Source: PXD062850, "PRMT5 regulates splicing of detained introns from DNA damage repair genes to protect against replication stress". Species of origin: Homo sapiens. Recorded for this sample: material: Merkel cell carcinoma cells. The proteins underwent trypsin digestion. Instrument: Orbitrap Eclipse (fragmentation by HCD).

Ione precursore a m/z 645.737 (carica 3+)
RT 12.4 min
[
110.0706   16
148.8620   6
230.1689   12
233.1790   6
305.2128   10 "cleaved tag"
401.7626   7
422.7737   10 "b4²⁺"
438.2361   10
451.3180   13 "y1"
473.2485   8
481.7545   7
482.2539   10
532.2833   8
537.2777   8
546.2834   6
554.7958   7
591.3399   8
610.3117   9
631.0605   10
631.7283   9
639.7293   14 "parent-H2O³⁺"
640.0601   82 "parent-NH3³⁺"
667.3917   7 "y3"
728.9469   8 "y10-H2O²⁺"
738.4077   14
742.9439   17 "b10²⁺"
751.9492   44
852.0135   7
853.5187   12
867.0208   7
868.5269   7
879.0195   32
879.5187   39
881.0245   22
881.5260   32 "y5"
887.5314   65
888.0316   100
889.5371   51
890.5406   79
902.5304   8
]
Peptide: [+304.2071]-RLNRPLTLSEK[+304.2071]
Confidence: fairly high, 90%
Next best: none close
Mods: a TMTpro tag on the N-terminus and a TMTpro tag on K11
Calculated monoisotopic mass: 1934.1922 Da
Backbone bonds with an ion: 4 of 10
Protein: Aconitate hydratase, mitochondrial (ACO2, Q99798)
Position in protein: 58-68
Organism: Homo sapiens